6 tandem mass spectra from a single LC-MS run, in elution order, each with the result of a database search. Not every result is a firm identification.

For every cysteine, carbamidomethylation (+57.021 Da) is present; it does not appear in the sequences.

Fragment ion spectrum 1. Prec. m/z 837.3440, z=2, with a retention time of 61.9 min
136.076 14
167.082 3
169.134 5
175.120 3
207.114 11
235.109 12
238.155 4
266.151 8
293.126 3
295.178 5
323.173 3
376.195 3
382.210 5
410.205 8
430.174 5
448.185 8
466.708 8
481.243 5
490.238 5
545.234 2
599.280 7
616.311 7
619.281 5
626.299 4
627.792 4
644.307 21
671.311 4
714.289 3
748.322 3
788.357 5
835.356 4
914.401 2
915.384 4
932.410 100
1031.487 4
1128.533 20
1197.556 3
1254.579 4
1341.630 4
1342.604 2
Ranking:
  YASGS[Phospho]PVPSEENSNR	99%
Calculated mass: 1672.6730 Da
Precursor mass error: +0.3 ppm
Observed mass: 1672.673 Da
Peaks accounted for:
y1 175.120
y3 376.195
y4 490.238
y5 619.281
y6 748.322
y7 835.356
y8 932.410
y8²⁺ 466.708
y9 1031.487
y10 1128.533
b2 235.109
y8-H2O 914.401
y8-NH3 915.384
y11-H3PO4 1197.556
y11-H3PO4²⁺ 599.280
y12-H3PO4 1254.579
y12-H3PO4²⁺ 627.792
y13-H3PO4²⁺ 671.311
b5-H3PO4 448.185
b6-H3PO4 545.234
b7-H3PO4 644.307
a2 207.114
p-H3PO4²⁺ 788.357
immonium Y 136.076

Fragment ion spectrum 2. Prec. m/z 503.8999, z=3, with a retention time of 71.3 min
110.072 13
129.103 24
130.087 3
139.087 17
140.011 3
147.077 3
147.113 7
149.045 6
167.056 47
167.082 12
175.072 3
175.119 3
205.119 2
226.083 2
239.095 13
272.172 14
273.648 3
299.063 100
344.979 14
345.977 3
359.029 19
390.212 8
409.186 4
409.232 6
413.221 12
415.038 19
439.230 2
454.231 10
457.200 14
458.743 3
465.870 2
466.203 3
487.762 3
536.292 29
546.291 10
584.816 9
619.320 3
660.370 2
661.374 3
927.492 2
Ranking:
  SSS[Phospho]PPSDLLHHPR	98%
Calculated mass: 1508.6773 Da
Precursor mass error: +0.4 ppm
Observed mass: 1508.678 Da
Peaks accounted for:
y1 175.119
y2 272.172
y3 409.232
y3²⁺ 205.119
y4 546.291
y4²⁺ 273.648
y8²⁺ 487.762
y9²⁺ 536.292
y10²⁺ 584.816
y10³⁺ 390.212
b2 175.072
a2 147.077
immonium H 110.072

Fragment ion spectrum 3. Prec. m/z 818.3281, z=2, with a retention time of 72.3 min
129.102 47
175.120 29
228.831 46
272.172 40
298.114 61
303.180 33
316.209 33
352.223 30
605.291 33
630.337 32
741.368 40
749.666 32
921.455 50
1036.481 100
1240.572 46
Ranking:
  NNS[Phospho]GFDYQQAQGAR	90%
Calculated mass: 1634.6475 Da
Precursor mass error: -3.6 ppm
Observed mass: 1634.642 Da
Peaks accounted for:
y1 175.120
y3 303.180
y6 630.337
y8 921.455
y9 1036.481
y11 1240.572
y7-NH3 741.368
b3-H3PO4 298.114

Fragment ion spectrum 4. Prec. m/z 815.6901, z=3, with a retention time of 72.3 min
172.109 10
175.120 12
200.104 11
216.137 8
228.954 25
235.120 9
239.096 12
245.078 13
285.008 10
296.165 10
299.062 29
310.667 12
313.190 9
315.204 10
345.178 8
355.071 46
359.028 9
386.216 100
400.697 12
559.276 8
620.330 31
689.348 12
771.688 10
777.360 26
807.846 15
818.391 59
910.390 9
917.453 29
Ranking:
  QALSKVEDDEDEAVES[Phospho]PHPNR	99%
Calculated mass: 2444.0493 Da
Precursor mass error: -0.3 ppm
Observed mass: 2444.048 Da
Peaks accounted for:
y1 175.120
y3 386.216
y5 620.330
y5²⁺ 310.667
b2 200.104
b3 313.190
y6-H3PO4 689.348
y6-H3PO4²⁺ 345.178
y7-H3PO4 818.391
y8-H3PO4 917.453
y10-H3PO4²⁺ 559.276
y16-H3PO4²⁺ 910.390
b3-NH3 296.165
a2 172.109
int. SK 216.137
int. PH 235.120
int. ED 245.078
int. SKV 315.204

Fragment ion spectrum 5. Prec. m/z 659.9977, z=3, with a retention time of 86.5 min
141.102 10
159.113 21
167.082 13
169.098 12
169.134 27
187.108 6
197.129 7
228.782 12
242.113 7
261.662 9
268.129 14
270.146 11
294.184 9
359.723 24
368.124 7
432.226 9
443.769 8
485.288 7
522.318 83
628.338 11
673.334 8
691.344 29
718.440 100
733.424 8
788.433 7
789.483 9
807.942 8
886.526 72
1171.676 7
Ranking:
  ASTSS[Phospho]PPVPSTPAPVPHIR	35%
  ASTSSPPVPST[Phospho]PAPVPHIR	25%
  ASTS[Phospho]SPPVPSTPAPVPHIR	10%
  AS[Phospho]TSSPPVPSTPAPVPHIR	10%
Observed mass: 1976.971 Da
Peaks accounted for for the first candidate:
y4 522.318
y4²⁺ 261.662
y6 718.440
y6²⁺ 359.723
y7 789.483
y8 886.526
y8²⁺ 443.769
y11 1171.676
y9-H2O²⁺ 485.288
b3-H2O 242.113
int. PA-CO 141.102
int. PA 169.098
int. PV-CO 169.134
int. PV 197.129
int. TPA 270.146
int. PPV 294.184

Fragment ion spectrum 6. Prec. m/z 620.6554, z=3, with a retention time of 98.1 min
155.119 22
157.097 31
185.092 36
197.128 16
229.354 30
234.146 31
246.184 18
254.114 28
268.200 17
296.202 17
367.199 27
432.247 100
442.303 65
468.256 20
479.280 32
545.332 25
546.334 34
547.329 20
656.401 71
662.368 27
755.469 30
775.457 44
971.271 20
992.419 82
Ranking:
  VRT[Phospho]EPEAEIVDVPVVK	90%
Calculated mass: 1858.9441 Da
Precursor mass error: +0.1 ppm
Observed mass: 1858.944 Da
Peaks accounted for:
y2 246.184
y4 442.303
y6 656.401
y7 755.469
b8 992.419
b4-H3PO4 468.256

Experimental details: This one is from Caenorhabditis elegans. Sample conditions: material: whole animals, neuronal proteins labelled by TurboID; genotype: pan-neuronal pkc-1(A160E) gain of function; pan-neuronal TurboID; time: young adult; extract: streptavidin-enriched proteins, phosphopeptides. Digestion protease: trypsin. Measured on Q Exactive HF (HCD).